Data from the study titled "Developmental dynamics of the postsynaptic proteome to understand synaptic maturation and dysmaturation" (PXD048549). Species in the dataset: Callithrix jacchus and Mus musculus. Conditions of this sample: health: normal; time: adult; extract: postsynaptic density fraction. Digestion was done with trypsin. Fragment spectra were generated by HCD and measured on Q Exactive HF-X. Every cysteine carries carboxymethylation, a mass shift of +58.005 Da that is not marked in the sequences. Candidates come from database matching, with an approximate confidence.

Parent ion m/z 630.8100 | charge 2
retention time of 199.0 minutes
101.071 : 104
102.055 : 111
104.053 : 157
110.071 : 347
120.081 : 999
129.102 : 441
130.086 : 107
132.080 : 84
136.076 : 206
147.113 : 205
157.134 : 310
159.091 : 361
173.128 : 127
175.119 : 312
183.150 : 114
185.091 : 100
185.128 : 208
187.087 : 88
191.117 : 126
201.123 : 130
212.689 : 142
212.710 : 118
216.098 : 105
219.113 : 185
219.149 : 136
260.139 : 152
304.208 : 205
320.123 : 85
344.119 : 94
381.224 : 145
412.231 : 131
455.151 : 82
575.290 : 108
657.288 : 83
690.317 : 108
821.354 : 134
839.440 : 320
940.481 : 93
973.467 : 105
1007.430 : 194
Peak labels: 159.091 -> imm W, 175.119 -> y1, 260.139 -> a2, 973.467 -> y8
ID: TWDCVLVNPR (60%)
Neutral mass: 1259.605 Da